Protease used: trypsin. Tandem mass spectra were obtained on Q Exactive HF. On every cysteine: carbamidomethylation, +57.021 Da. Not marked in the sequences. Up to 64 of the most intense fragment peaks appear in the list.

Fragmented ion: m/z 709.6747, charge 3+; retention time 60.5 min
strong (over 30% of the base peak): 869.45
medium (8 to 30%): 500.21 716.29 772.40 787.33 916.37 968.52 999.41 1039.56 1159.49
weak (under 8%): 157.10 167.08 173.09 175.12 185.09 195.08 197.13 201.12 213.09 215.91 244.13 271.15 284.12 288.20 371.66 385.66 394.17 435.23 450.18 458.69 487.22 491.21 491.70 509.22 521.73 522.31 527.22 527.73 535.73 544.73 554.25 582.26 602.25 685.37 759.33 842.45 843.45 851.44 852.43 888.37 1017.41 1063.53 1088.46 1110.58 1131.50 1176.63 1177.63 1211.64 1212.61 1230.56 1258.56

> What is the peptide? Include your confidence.
1. NRTDDNAETAAVPSYSFIR 99%

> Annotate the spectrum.
157.10 -> int PS-CO, 167.08 -> int PS-H2O, 173.09 -> int TA, 175.12 -> y_1, 185.09 -> int PS, 197.13 -> int VP, 244.13 -> int TAA, 271.15 -> b_2, 288.20 -> y_2, 385.66 -> b_7-NH3++, 394.17 -> b_7++, 435.23 -> y_7++, 450.18 -> b_8-NH3++, 458.69 -> b_8++, 487.22 -> b_4, 500.21 -> b_9-H2O++, 509.22 -> b_9++, 522.31 -> y_4, 535.73 -> b_10-H2O++, 544.73 -> b_10++, 602.25 -> b_5, 685.37 -> y_5, 716.29 -> b_6, 759.33 -> a_7, 772.40 -> y_6, 787.33 -> b_7, 851.44 -> y_7-H2O, 852.43 -> y_7-NH3, 869.45 -> y_7, 888.37 -> a_8, 916.37 -> b_8, 968.52 -> y_8, 999.41 -> b_9-H2O, 1017.41 -> b_9, 1039.56 -> y_9, 1088.46 -> b_10, 1110.58 -> y_10, 1131.50 -> a_11, 1159.49 -> b_11, 1211.64 -> y_11, 1230.56 -> a_12, 1258.56 -> b_12

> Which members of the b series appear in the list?
b2, b4, b5, b6, b7, b8, b9, b10, b11 and b12.

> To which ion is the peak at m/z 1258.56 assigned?
m/z 1258.56 is due to b_12, that is, the first 12 residues (NRTDDNAETAAV), charge 1+.

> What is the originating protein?
Glucosyltransferase-I (gtfB, P08987), residues 541 to 559; the same sequence is also encoded elsewhere (other genes: 1).

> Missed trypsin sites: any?
1 (after R2).